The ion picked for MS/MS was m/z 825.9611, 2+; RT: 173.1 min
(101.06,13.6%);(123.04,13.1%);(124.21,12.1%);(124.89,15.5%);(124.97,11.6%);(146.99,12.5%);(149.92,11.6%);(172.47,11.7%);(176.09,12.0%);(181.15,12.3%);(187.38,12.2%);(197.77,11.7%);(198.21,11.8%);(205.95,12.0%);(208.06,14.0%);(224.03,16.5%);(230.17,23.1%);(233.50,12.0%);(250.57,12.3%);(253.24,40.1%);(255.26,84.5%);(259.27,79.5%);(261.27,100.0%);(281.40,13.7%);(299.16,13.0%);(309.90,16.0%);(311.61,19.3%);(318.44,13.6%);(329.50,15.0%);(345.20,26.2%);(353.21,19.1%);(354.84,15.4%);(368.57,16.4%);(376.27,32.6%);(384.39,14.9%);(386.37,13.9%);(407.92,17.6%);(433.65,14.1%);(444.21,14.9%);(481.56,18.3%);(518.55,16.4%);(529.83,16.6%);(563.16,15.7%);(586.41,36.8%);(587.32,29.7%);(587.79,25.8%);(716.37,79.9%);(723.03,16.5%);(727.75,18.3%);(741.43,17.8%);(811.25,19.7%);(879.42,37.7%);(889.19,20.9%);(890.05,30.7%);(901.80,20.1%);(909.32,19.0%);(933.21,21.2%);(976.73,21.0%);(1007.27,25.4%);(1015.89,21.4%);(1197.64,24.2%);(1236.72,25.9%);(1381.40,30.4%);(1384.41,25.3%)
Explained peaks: intact tag 230.17; b1 345.20; y1 376.27; y3 586.41; b3 587.32; b4 716.37; b5 879.42
Sequence: (tmt)-DIEEYWPLK(tmt) - probable
Modifications: a TMT 6/10/11-plex tag on the N-terminus and a TMT 6/10/11-plex tag on K9; Chemical formula: C73[13C]8H121N13[15N]2O21; Theoretical neutral mass: 1649.9071 Da; Error: +0.4 ppm; Share of listed intensity explained: 18%; Bonds covered: 6 of 8; Measured neutral mass: 1649.908 Da; Residues the ladder does not order: I2-E3, P7-L8

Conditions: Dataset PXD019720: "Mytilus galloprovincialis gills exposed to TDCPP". The sample comes from Mytilus galloprovincialis. Peptides were produced with trypsin as the protease. Mass spectrometer: LTQ Orbitrap Elite.